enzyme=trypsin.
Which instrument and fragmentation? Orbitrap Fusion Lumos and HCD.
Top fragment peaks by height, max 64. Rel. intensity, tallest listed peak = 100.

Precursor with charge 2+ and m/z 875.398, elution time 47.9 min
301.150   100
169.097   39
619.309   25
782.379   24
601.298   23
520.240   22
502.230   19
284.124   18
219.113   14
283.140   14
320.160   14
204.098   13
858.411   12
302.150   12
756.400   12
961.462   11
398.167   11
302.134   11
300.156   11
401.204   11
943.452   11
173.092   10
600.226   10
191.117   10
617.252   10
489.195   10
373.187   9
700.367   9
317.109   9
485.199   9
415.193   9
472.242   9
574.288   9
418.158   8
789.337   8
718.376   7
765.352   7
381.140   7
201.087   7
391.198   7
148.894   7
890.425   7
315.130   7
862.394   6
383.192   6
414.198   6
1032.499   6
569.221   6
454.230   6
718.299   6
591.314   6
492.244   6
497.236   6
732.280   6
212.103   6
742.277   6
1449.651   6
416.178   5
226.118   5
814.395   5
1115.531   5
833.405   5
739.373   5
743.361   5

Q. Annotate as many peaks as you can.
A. 169.097 is internal-PA, 173.092 is internal-AT, 191.117 is a2, 201.087 is internal-AE, 204.098 is y2, 212.103 is internal-NP, 219.113 is b2, 283.140 is y3-H2O, 284.124 is y3-NH3, 300.156 is internal-AEV, 301.150 is y3, 302.134 is internal-TAE, 302.150 is b3-H2O, 315.130 is internal-N(+0.98)GAA, 317.109 is internal-SDN, 320.160 is b3, 373.187 is b4-H2O, 391.198 is b4, 398.167 is y4-NH3, 401.204 is internal-TAEV, 415.193 is y4, 418.158 is internal-TSDN, 492.244 is a5, 502.230 is b5-H2O, 520.240 is b5, 591.314 is a6, 600.226 is y6-NH3, 601.298 is b6-H2O, 617.252 is y6, 619.309 is b6, 700.367 is b7-H2O, 718.299 is y7, 718.376 is b7, 789.337 is y8, 833.405 is b8, 890.425 is b9, 943.452 is b10-H2O, 961.462 is b10, 1032.499 is b11, 1115.531 is b12-H2O, 1449.651 is b15

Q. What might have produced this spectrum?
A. FATAEVVN(+0.98)GAATSDNPAN
Estimated probability: 99%

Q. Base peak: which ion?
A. Ion y3 is the peak at m/z 301.150: the last 3 residues (PAN), charge 1+.

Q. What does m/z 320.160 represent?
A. m/z 320.160 is b3: the first 3 residues (FAT), charge 1+.

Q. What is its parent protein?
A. TRAM domain-containing protein (NVIE_003690, A0A060HGU0, Nitrososphaera viennensis), residues 69 to 86.

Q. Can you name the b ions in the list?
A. b2, b3, b4, b5, b6, b7, b8, b9, b10, b11 and b15.